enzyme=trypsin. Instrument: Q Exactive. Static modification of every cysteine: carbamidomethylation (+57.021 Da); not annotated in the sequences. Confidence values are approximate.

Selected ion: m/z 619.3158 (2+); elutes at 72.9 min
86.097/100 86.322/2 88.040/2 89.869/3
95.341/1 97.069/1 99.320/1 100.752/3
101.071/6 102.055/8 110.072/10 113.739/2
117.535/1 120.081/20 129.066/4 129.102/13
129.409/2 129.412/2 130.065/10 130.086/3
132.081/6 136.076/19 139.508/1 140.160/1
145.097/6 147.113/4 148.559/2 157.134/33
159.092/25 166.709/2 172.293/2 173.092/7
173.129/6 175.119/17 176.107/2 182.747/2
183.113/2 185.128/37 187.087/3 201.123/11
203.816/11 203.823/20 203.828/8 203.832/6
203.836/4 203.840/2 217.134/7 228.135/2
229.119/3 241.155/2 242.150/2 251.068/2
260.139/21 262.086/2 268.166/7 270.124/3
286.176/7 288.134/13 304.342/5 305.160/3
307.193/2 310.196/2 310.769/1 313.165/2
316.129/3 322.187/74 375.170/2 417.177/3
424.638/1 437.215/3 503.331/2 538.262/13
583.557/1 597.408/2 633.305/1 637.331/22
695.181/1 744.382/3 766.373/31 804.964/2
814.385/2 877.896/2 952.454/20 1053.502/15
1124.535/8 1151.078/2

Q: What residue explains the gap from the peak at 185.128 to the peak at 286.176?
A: The gap amounts to 101.048; the matching residue is threonine (T) at residue mass 101.048.

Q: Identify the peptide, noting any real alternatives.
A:
#1 IATWEVTDFR, secure

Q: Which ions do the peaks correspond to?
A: 86.097 (imm L/I); 88.040 (imm D); 102.055 (imm E); 120.081 (imm F); 145.097 (int. AT-CO); 157.134 (a2); 159.092 (imm W); 173.092 (int. AT); 173.129 (int. VT-CO); 175.119 (y1); 183.113 (int. VT-H2O); 185.128 (b2); 201.123 (int. VT); 229.119 (int. EV); 260.139 (int. TW-CO); 268.166 (b3-H2O); 270.124 (int. TW-H2O); 286.176 (b3); 288.134 (int. TW); 305.160 (y2-NH3); 316.129 (int. WE); 322.187 (y2); 417.177 (int. TWE); 437.215 (y3); 538.262 (y4); 637.331 (y5); 766.373 (y6); 952.454 (y7); 1053.502 (y8); 1124.535 (y9)

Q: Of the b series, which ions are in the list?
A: b2 and b3.

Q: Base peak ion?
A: That's imm L/I at m/z 86.097, in other words the immonium ion of leucine or isoleucine.

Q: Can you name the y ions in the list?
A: y1, y2, y3, y4, y5, y6, y7, y8 and y9.

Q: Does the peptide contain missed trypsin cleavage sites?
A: It has none.